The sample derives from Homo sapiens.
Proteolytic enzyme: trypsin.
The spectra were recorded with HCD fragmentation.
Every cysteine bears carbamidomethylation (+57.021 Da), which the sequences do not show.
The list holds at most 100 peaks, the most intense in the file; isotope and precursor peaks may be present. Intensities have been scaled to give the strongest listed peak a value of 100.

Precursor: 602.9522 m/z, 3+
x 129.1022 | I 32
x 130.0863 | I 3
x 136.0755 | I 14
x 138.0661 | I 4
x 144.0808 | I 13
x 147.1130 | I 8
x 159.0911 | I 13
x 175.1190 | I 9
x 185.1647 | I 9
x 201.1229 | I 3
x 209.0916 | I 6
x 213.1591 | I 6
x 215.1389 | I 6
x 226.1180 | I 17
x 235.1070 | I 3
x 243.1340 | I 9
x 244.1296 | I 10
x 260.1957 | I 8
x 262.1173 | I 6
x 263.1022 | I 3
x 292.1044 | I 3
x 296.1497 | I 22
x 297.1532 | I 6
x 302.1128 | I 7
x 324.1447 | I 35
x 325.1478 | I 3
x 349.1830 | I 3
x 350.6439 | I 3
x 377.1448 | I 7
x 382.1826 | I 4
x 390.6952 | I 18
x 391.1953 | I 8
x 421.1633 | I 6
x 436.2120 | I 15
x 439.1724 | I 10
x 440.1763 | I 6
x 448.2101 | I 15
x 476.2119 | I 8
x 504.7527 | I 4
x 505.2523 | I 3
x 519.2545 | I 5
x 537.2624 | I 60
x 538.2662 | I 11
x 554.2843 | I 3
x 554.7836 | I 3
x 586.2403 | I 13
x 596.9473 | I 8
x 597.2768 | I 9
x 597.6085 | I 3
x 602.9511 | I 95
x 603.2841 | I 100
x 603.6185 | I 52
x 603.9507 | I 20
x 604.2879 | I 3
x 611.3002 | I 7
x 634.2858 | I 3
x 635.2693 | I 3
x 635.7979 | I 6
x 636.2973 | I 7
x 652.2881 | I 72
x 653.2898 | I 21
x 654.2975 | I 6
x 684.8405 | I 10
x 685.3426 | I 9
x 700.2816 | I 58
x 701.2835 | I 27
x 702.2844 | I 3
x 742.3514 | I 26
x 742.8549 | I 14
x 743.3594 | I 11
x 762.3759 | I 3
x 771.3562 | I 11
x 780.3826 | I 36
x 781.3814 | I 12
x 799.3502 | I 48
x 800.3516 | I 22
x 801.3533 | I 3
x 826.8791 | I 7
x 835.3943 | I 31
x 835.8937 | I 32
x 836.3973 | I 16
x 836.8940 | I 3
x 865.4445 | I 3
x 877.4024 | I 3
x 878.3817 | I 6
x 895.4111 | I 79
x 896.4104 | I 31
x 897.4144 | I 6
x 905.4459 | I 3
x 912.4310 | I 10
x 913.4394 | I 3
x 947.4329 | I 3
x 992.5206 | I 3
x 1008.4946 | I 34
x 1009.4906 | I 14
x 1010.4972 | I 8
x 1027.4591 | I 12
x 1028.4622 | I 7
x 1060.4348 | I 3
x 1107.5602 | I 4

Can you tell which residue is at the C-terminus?
Arginine [R].

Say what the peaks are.
159.0911 -> imm W | 175.1190 -> y(1) | 185.1647 -> internal VI-28 | 213.1591 -> internal VI | 235.1070 -> internal DF-28 | 244.1296 -> internal DK | 262.1173 -> internal FN | 263.1022 -> internal DF | 296.1497 -> a(2) | 297.1532 -> a(2) iso1 | 302.1128 -> internal WD | 324.1447 -> b(2) | 325.1478 -> b(2) iso1 | 349.1830 -> y(3) | 350.6439 -> b(5)^2 | 377.1448 -> internal DFN | 382.1826 -> y(7)-17^2 | 390.6952 -> y(7)^2 | 391.1953 -> y(7)^2 iso1 | 421.1633 -> b(3)-18 | 436.2120 -> y(4) | 439.1724 -> b(3) | 440.1763 -> b(3) iso1 | 448.2101 -> y(8)^2 | 476.2119 -> internal DFNV | 504.7527 -> y(9)^2 | 505.2523 -> y(9)^2 iso1 | 519.2545 -> y(5)-18 | 537.2624 -> y(5) | 538.2662 -> y(5) iso1 | 554.2843 -> y(10)^2 | 554.7836 -> y(10)^2 iso1 | 586.2403 -> b(4) | 596.9473 -> p-18^3 | 597.2768 -> p-18^3 iso1 | 597.6085 -> p-18^3 iso2 | 602.9511 -> p^3 | 603.2841 -> p^3 iso1 | 603.6185 -> p^3 iso2 | 603.9507 -> p^3 iso3 | 611.3002 -> y(11)^2 | 634.2858 -> y(6)-18 | 635.2693 -> y(6)-17 | 635.7979 -> b(10)^2 | 636.2973 -> b(10)^2 iso1 | 652.2881 -> y(6) | 653.2898 -> y(6) iso1 | 654.2975 -> y(6) iso2 | 684.8405 -> y(12)^2 | 685.3426 -> y(12)^2 iso1 | 700.2816 -> b(5) | 701.2835 -> b(5) iso1 | 702.2844 -> b(5) iso2 | 742.3514 -> y(13)^2 | 742.8549 -> y(13)^2 iso1 | 743.3594 -> y(13)^2 iso2 | 762.3759 -> y(7)-18 | 771.3562 -> a(6) | 780.3826 -> y(7) | 781.3814 -> y(7) iso1 | 799.3502 -> b(6) | 800.3516 -> b(6) iso1 | 801.3533 -> b(6) iso2 | 826.8791 -> y(14)-17^2 | 835.3943 -> y(14)^2 | 835.8937 -> y(14)^2 iso1 | 836.3973 -> y(14)^2 iso2 | 836.8940 -> y(14)^2 iso3 | 877.4024 -> y(8)-18 | 878.3817 -> y(8)-17 | 895.4111 -> y(8) | 896.4104 -> y(8) iso1 | 897.4144 -> y(8) iso2 | 912.4310 -> b(7) | 913.4394 -> b(7) iso1 | 1008.4946 -> y(9) | 1009.4906 -> y(9) iso1 | 1010.4972 -> y(9) iso2 | 1027.4591 -> b(8) | 1028.4622 -> b(8) iso1 | 1107.5602 -> y(10)

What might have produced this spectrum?
HWDFNVIDKDTSSSR
Confidence: 0.99